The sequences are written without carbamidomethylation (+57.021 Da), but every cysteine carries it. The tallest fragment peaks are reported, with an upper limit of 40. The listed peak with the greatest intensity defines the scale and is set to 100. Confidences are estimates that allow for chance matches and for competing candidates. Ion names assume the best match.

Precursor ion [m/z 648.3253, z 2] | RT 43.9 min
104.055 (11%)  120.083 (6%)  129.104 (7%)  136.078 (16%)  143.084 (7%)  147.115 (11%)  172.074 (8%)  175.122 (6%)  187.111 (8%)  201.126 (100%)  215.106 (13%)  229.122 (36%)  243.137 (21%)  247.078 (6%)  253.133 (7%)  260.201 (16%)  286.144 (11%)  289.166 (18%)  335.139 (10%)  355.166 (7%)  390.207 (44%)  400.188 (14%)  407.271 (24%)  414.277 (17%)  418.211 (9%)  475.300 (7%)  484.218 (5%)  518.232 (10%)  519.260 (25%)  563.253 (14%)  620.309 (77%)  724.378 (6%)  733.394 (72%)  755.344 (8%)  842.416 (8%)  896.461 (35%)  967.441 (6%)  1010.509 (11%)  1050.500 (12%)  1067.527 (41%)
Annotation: 201.126 a2 | 620.309 y5 | 733.394 y6 | 1067.527 y9 | 229.122 b2 | 896.461 y7 | 519.260 y4 | 289.166 y2 | 136.078 immonium Y | 400.188 b4 | 563.253 b5 | 1050.500 y9-NH3 | 286.144 b3 | 1010.509 y8 | 335.139 int(GNY) | 418.211 y3 | 172.074 int(GN) | 175.122 y1
Possible peptides:
1) DLGNYLTTENR (prob. 0.99)
Monoisotopic mass: 1294.6153 Da
Error: +16.0 ppm
Intensity explained: 67%
Neutral mass: 1294.636 Da
Order not fixed by the main ion series: D1-L2

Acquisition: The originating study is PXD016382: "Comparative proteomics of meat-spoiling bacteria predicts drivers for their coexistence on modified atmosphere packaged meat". Experimental condition: material: bacterial cells; medium: meat simulation medium; time: exponential growth phase. Protease: trypsin. Acquisition: HCD on Q Exactive HF-X.